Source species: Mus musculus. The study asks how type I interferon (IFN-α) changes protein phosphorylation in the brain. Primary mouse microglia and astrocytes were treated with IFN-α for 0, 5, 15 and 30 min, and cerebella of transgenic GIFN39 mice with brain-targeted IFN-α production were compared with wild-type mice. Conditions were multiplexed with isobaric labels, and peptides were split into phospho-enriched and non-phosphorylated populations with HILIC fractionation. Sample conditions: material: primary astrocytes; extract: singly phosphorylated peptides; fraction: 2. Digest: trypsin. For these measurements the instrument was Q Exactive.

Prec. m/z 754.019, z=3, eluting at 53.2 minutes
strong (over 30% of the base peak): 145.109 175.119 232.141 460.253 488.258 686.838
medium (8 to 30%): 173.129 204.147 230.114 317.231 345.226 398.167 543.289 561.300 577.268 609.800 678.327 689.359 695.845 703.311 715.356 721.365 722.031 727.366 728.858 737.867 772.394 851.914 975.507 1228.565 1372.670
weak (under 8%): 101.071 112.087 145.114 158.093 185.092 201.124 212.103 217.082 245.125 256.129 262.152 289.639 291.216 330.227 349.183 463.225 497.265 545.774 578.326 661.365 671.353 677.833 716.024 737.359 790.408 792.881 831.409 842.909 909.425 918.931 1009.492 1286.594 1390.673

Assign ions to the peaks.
{"175.119": "y1 +R", "262.152": "y2 +S", "349.183": "y3 +S", "463.225": "y4 +N", "577.268": "y5 +N", "232.141": "b1 +[iTRAQ4plex]-S", "345.226": "b2 +I", "460.253": "b3 +D", "561.300": "b4 +T", "689.359": "b5 +Q", "790.408": "b6 +T", "158.093": "y1-NH3", "245.125": "y2-NH3", "703.311": "y7-H3PO4", "975.507": "y8-H3PO4", "488.258": "y8-H3PO4++", "545.774": "y9-H3PO4++", "609.800": "y11-H3PO4++", "1372.670": "y13-H3PO4", "686.838": "y13-H3PO4++", "737.359": "y14-H3PO4++", "851.914": "y16-H3PO4++", "909.425": "y17-H3PO4++", "543.289": "b4-H2O", "671.353": "b5-H2O", "772.394": "b6-H2O", "204.147": "a1", "317.231": "a2", "661.365": "a5", "721.365": "precursor-H3PO4+++", "212.103": "internal PGG", "217.082": "internal DT", "230.114": "internal TQ", "256.129": "internal TPG", "330.227": "internal K[iTRAQ4plex]G", "398.167": "internal PGGAD", "101.071": "imm Q", "112.087": "imm R-NH3", "145.109": "tag ion"}

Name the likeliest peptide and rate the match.
[iTRAQ4plex]-SIDTQTPGGADK[iTRAQ4plex]GS[Phospho]NNSSR
Estimated confidence: very high

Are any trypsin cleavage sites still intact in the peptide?
1 missed: after K12.

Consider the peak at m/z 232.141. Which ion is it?
m/z: 232.141 | Ion: b1 | Description: the first residue (S), charge 1+